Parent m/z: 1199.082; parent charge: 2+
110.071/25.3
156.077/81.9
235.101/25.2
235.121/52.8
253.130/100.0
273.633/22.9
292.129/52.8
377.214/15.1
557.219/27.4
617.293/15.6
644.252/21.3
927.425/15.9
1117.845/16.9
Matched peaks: 156.077 (y1 +H) | 253.130 (y2 +P) | 292.129 (b3 +YAG) | 235.121 (y2-H2O) | 557.219 (PTDAGD internal) | 110.071 (imm H)
Possible peptides:
1. YAGLAGELESAGVSPTDAGDLAVPH	toss-up, 60%
2. other	toss-up, 40%
Measured neutral mass: 2396.149 Da

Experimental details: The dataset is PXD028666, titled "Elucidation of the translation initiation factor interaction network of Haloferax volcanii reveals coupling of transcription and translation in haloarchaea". organism=Haloferax volcanii. Conditions of this sample: material: cytoplasmic extract, nickel affinity eluate; extract: His6-tag co-affinity isolation, tryptic digest. The digestion used trypsin. Setup: LTQ Orbitrap Velos, HCD.